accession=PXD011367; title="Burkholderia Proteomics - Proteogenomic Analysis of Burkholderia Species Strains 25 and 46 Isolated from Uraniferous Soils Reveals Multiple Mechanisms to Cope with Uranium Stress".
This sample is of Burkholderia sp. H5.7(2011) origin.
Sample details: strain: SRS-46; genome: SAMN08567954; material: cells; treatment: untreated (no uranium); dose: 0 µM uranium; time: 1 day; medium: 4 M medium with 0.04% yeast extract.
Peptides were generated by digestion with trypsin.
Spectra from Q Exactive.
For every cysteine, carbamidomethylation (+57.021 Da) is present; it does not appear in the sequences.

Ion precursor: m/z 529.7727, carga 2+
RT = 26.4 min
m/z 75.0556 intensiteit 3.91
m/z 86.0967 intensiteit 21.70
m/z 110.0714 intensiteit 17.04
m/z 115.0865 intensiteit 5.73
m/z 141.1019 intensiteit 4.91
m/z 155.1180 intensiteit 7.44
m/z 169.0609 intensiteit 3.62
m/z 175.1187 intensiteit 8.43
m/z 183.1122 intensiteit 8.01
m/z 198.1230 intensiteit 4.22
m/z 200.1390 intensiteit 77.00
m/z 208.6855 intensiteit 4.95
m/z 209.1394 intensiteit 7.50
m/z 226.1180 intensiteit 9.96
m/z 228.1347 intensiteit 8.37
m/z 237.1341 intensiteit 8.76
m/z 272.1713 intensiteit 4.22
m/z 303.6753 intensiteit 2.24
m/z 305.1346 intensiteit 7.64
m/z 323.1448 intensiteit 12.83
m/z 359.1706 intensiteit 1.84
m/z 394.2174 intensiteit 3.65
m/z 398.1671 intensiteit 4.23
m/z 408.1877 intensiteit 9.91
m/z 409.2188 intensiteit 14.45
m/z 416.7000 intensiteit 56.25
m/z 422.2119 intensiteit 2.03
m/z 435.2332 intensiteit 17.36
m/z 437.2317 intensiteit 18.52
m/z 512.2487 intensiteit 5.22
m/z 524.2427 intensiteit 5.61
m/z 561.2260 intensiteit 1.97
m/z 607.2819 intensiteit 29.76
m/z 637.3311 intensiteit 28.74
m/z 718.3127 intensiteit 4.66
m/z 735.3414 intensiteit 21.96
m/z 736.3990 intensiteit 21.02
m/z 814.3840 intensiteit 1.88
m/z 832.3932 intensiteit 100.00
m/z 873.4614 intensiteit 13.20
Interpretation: GQHVIDYAR (confidence 99%)
Modified residues: none
Formula: C46H71N15O14
Mass error: +0.3 ppm
Bonds covered: 6 of 8
Protein match: Malate synthase G (glcB, A0A102LK76)
Stretches of unproven order: G1-Q2, Y7-A8
Peak annotations: 637.3311 = y5; 86.0967 = Imm-L/I; 736.3990 = y6; 437.2317 = y7^2+; 110.0714 = Imm-H; 409.2188 = y3; 873.4614 = y7; 323.1448 = b3; 175.1187 = y1; 305.1346 = b3-18; 524.2427 = y4; 394.2174 = a4; 169.0609 = b2-17; 422.2119 = b4